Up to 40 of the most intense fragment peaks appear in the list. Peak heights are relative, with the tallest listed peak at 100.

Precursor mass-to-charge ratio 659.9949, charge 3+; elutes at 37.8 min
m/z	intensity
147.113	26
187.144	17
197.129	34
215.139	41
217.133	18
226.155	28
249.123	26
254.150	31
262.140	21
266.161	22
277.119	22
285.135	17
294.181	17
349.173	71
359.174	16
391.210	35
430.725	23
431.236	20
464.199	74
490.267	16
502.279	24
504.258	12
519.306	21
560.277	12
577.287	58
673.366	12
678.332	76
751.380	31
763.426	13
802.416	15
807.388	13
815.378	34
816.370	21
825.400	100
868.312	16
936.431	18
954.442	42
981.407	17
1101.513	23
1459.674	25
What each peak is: 825.400 = y7; 678.332 = y6; 464.199 = y4; 349.173 = y3; 577.287 = y5; 954.442 = y8; 215.139 = internal TI; 391.210 = b3; 197.129 = internal TI-18; 254.150 = b2; 226.155 = a2; 249.123 = internal FT; 147.113 = y1; 1459.674 = y12; 502.279 = b4-17; 1101.513 = y9; 430.725 = b7-17^2+; 266.161 = internal HK; 277.119 = internal FE; 262.140 = y2; 519.306 = b4; 936.431 = y8-18; 187.144 = internal TI-28; 359.174 = internal PFN; 807.388 = y7-18; 763.426 = b6; 504.258 = b8-17^2+
Peptide matches:
* [Delta:H(2)C(2)]-LNHKPFNFEFTIDSDK: probable, 90%
PTMs: an acetaldehyde adduct on the N-terminus; Calculated monoisotopic mass: 1976.9632 Da; Explained intensity: 79%; Taxon: Drosophila melanogaster; Measured neutral mass: 1976.963 Da; Residues whose order the peaks leave open: L1-N2, P5-F6

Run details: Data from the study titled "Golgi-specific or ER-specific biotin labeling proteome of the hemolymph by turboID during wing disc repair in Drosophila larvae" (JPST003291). In terms of species, the sample is from Drosophila melanogaster. Recorded for this sample: material: larval hemolymph; genotype: fat body Mgat2-V5-TurboID (Golgi-targeted); treatment: wing disc ablation. The proteins were cleaved with trypsin. The fragmentation method was HCD, and the measurements were made on Q Exactive.